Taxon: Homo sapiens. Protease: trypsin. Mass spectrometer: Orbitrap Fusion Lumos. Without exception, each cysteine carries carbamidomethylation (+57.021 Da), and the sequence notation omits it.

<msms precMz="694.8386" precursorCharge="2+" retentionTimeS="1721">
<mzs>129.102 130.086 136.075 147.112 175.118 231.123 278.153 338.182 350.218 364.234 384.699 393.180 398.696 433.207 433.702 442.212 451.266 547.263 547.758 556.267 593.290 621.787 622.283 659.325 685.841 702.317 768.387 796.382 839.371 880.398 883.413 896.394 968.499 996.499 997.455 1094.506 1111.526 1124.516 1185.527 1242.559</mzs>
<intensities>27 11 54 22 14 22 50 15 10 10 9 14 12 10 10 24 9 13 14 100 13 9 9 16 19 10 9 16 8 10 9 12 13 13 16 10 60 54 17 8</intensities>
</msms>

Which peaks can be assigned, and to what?
ion	m/z
y1-18	129.102
y1-17	130.086
y1	147.112
y2	278.153
int(HSL)	338.182
y3	393.180
b7^2	398.696
b8-18^2	433.207
b8-17^2	433.702
b8^2	442.212
b10-18^2	547.263
b10-17^2	547.758
b10^2	556.267
y5	593.290
b11^2	621.787
b6	659.325
prec-18^2	685.841
a7	768.387
b7	796.382
b8	883.413
a9	968.499
b9	996.499
b10-17	1094.506
b10	1111.526
b11	1242.559

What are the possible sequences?
RPGNFSHSLDMK (confident)

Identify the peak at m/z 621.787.
The peak at m/z 621.787 comes from b11^2, that is, the first 11 residues (RPGNFSHSLDM), charge 2+.

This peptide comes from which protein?
Acetyl-coenzyme A transporter 1 (SLC33A1, O00400), residues 15 to 26.

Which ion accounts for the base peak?
You are looking at b10^2 at m/z 556.267, which corresponds to the first 10 residues (RPGNFSHSLD), charge 2+.

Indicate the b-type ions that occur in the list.
b6, b7, b8, b9, b10 and b11.